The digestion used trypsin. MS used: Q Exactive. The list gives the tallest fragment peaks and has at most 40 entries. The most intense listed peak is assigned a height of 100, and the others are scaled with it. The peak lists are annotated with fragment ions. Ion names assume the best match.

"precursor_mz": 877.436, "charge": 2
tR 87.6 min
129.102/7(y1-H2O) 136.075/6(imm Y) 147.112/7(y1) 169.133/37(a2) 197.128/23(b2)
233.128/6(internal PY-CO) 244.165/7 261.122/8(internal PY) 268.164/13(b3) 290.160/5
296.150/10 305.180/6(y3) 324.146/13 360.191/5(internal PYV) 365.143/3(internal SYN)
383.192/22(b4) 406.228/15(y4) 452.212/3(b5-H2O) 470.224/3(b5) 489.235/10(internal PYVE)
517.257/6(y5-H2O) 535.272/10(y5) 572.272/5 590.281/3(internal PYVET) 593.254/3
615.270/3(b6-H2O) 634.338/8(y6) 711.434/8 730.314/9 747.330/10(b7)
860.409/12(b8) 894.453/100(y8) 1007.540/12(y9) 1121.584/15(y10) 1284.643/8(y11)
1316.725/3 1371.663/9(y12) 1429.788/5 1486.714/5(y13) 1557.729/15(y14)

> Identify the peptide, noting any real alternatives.
1) PVADSYNIPYVETSAK, 99%

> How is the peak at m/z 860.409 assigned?
m/z: 860.409 | Ion: b8 | Description: the first 8 residues (PVADSYNI), charge 1+

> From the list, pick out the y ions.
y1, y3, y4, y5, y6, y8, y9, y10, y11, y12, y13 and y14.

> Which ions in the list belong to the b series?
b2, b3, b4, b5, b7 and b8.